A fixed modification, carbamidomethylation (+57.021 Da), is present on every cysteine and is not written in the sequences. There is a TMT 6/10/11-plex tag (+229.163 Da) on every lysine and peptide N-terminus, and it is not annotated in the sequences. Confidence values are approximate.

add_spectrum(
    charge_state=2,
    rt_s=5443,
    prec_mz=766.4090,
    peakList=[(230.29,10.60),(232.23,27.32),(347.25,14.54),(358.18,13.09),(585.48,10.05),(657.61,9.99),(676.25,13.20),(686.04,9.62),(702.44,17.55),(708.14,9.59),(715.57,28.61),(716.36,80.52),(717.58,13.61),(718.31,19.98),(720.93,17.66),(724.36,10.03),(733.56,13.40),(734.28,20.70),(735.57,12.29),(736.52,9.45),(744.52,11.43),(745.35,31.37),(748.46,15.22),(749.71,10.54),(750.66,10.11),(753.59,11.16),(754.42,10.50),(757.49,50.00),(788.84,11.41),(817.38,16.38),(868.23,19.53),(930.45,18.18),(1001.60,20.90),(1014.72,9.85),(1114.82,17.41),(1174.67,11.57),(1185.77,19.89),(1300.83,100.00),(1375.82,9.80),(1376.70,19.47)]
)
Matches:
  QCAEVLALADGR - high, 99%
Modified residues: only the fixed ones
Molecular formula: C61[13C]4H111N18[15N]O21S
Matched intensity: 47%
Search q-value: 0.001
Protein: Formimidoyltransferase-cyclodeaminase (PAPYR_10839, A0ABQ8U6W1)
Location: 520-531
Neutral mass: 1530.803 Da
Stretches of unproven order: A3-E4, G11-R12
Labelled peaks:
- 232.23: y2+
- 347.25: y3+
- 715.57: y7+
- 1014.72: y10+
- 1174.67: y11+
- 358.18: b1+
- 718.31: b4+
- 817.38: b5+
- 930.45: b6+
- 1001.60: b7+
- 1114.82: b8+
- 1185.77: b9+
- 1300.83: b10+
- 757.49: precursor-H2O++

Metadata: The sample is from Paratrimastix pyriformis. Sample conditions: material: cells; tmt channels: differential centrifugation subcellular fractions (LOPIT). Digestion protease: trypsin. MS/MS on Orbitrap Fusion, fragmentation by CID. Fragment masses are of low resolution, good to about 0.5 m/z.